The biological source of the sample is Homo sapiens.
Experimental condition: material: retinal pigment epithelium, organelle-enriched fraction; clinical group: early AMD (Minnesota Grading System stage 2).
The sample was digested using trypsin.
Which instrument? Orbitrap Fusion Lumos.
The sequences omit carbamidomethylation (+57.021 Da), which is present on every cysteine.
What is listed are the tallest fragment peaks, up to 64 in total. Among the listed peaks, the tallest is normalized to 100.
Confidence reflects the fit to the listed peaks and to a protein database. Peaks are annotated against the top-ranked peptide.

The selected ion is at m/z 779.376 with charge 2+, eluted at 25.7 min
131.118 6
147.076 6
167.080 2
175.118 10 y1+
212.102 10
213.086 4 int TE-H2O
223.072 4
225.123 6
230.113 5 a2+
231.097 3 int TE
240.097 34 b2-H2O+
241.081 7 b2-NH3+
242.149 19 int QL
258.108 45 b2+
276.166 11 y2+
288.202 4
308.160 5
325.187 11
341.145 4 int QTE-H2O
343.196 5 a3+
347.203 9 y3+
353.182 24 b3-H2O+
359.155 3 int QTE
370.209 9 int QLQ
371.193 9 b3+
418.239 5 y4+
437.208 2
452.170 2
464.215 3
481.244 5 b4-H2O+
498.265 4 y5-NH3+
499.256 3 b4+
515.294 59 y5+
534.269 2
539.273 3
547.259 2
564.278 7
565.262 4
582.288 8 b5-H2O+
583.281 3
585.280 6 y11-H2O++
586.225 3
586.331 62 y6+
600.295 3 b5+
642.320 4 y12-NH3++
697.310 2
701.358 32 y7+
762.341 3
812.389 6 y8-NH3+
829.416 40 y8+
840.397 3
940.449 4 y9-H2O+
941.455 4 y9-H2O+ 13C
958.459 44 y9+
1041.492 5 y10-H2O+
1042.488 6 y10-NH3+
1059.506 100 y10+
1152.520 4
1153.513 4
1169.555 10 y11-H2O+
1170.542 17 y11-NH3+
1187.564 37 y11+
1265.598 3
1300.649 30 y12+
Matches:
- EQLQTEQDAPAATR 0.99
Theoretical neutral mass: 1556.7431 Da; Matched intensity: 87%; Cleavages seen: 12 of 13; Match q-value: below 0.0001; Order not shown by the fragments: E1-Q2